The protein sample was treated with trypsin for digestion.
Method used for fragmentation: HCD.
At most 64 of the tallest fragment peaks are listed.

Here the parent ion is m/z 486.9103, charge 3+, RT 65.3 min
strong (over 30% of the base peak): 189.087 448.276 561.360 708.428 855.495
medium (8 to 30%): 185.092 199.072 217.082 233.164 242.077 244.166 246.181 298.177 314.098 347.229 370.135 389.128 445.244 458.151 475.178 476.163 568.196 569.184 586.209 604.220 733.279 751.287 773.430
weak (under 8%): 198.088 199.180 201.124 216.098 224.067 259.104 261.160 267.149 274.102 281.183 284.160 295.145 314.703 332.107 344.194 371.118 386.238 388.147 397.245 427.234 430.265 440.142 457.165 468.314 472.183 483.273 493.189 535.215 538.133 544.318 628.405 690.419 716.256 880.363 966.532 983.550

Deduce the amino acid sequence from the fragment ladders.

The neutral mass calculated from the precursor m/z 486.9103 and charge 3+ is 1457.709 Da.

y fragments, read from the C-terminus, starting with one water and one proton (19.018):
y2 246.181: +227.163 = maybe K + V; order not shown
y3 347.229: +101.048 = T
y4 448.276: +101.047 = T
y5 561.360: +113.084 = L/I
y6 708.428: +147.068 = F
y7 855.495: +147.067 = F
y8 983.550: +128.055 = Q
From the last y ion to the intact peptide (MH+): 475.17 = a gap that this step does not resolve

b series, reading in from the N-terminus, initial value a proton (1.007):
b2 217.082: +216.075 = maybe D + T, or E + S; order not shown
b3 332.107: +115.025 = a mass that would fit D
b4 389.128: +57.021 = G
b5 476.163: +87.035 = S
b6 604.220: +128.057 = Q
b7 751.287: +147.067 = F

The steps fix <gap 216.075><gap 115.025>GSQFFLTT<gap 227.163>, where a mass stands for residues that they leave open. L is written for L/I.

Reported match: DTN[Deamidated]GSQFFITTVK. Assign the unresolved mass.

- DT: calculated 216.075, observed 216.075
- N[Deamidated]: calculated 115.027, observed 115.025
- VK: calculated 227.163, observed 227.163
Its calculated mass is 1457.704 Da, and the precursor gives 1457.709.

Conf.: 0.98
Peak annotations: 708.43 (y6), 561.36 (y5), 448.28 (y4), 855.50 (y7), 189.09 (a2), 347.23 (y3), 586.21 (b6-H2O), 217.08 (b2), 246.18 (y2), 751.29 (b7), 604.22 (b6), 233.16 (internal FI-CO), 199.07 (b2-H2O), 389.13 (b4), 476.16 (b5), 458.15 (b5-H2O), 733.28 (b7-H2O), 314.10 (b3-H2O), 267.15 (internal FF-CO), 216.10 (internal SQ), 388.15 (internal N[Deamidated]GSQ), 261.16 (internal FI), 295.15 (internal FF), 371.12 (b4-H2O), 483.27 (y8-H2O²⁺), 690.42 (y6-H2O), 983.55 (y8), 430.27 (y4-H2O), 332.11 (b3), 281.18 (y5²⁺), 201.12 (internal TV), 274.10 (internal TN[Deamidated]G), 966.53 (y8-NH3), 198.09 (internal SQ-H2O)